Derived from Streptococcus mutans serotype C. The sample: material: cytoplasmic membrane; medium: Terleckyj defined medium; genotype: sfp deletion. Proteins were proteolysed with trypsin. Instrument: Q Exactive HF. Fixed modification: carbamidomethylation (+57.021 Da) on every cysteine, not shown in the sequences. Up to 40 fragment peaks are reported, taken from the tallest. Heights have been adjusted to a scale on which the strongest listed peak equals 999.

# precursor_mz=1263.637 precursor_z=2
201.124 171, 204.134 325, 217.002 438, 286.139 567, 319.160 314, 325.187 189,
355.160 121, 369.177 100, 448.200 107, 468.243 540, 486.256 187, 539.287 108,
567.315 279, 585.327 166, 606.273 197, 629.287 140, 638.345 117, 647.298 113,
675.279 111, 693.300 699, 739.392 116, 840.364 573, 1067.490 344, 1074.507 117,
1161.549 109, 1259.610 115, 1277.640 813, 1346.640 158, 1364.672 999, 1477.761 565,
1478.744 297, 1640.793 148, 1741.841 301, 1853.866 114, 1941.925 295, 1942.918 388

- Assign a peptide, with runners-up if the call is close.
  1. GDLVTVAETYISPINLFSGTEN[+0.9840]GK (confidence 99%)

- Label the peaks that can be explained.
  201.124 -> internal VT, 204.134 -> y2, 286.139 -> b3, 319.160 -> y3, 325.187 -> internal PIN, 448.200 -> y4, 468.243 -> b5-H2O, 486.256 -> b5, 567.315 -> b6-H2O, 585.327 -> b6, 606.273 -> y6, 638.345 -> b7-H2O, 693.300 -> y7, 739.392 -> y14++, 840.364 -> y8, 1067.490 -> y10, 1259.610 -> y12-H2O, 1277.640 -> y12, 1346.640 -> y13-H2O, 1364.672 -> y13, 1477.761 -> y14, 1640.793 -> y15, 1741.841 -> y16, 1853.866 -> y17-NH3, 1941.925 -> y18, 1942.918 -> y18 M+1